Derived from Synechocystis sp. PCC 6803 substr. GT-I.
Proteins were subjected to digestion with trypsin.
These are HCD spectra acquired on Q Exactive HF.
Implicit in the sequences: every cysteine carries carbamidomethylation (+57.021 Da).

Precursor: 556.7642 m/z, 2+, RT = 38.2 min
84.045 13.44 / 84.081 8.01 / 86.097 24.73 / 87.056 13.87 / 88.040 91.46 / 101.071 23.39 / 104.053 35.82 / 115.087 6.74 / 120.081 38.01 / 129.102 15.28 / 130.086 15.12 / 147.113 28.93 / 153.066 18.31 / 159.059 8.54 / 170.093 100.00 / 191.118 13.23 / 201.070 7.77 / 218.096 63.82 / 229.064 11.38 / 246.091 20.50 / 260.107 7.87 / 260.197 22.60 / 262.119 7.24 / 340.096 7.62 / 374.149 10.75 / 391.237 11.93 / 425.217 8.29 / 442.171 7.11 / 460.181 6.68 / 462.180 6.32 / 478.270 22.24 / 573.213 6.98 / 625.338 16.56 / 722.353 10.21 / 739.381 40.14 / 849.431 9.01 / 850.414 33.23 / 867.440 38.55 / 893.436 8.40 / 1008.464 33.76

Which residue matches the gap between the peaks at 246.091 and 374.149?
A residue mass of 128.059, that of glutamine (Q), matches the observed gap of 128.058.

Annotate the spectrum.
147.113: y1 +K; 260.197: y2 +L; 391.237: y3 +M; 478.270: y4 +S; 625.338: y5 +F; 739.381: y6 +N; 867.440: y7 +Q; 246.091: b2 +NM; 374.149: b3 +Q; 129.102: y1-H2O; 130.086: y1-NH3; 722.353: y6-NH3; 849.431: y7-H2O; 850.414: y7-NH3; 425.217: y7-H2O++; 229.064: b2-NH3; 87.056: a1; 218.096: a2; 260.107: internal MQ; 262.119: internal NF; 84.045: Imm-Q-NH3; 84.081: Imm-K-NH3; 86.097: Imm-L/I; 101.071: Imm-Q; 104.053: Imm-M; 120.081: Imm-F

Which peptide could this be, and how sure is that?
NMQNFSMLK
Estimated confidence: 0.99